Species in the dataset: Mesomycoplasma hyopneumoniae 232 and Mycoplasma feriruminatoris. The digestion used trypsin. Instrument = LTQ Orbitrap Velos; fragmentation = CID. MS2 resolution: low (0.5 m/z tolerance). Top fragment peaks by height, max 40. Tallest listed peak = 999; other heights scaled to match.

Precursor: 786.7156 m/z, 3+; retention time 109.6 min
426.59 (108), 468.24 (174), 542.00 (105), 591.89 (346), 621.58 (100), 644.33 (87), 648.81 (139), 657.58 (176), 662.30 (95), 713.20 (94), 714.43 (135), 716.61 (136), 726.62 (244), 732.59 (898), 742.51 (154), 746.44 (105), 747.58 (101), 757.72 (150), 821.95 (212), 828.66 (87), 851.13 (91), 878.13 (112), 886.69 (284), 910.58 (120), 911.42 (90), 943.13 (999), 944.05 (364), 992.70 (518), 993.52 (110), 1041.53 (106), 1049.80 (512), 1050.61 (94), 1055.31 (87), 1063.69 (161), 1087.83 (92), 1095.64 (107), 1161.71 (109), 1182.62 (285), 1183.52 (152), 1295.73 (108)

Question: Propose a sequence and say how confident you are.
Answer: YPNVIEEFAISEDHFVYGTK, 99%

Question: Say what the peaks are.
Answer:
* 468.24 = y4
* 714.43 = y6
* 1095.64 = y9
* 1182.62 = y10
* 591.89 = y10 2+
* 1295.73 = y11
* 648.81 = y11 2+
* 757.72 = y13 2+
* 821.95 = y14 2+
* 886.69 = y15 2+
* 943.13 = y16 2+
* 662.30 = y17 3+
* 1049.80 = y18 2+
* 732.59 = y19 3+
* 716.61 = b6
* 1063.69 = b9
* 992.70 = y17 2+ or b8
* 1183.52 = y10 isotope

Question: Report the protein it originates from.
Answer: Oligopeptide transport system permease protein (oppF, Q600F7, Mesomycoplasma hyopneumoniae), residues 745 to 764.

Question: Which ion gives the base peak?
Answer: The ion at m/z 943.13 is y16 2+, corresponding to the last 16 residues (IEEFAISEDHFVYGTK), charge 2+.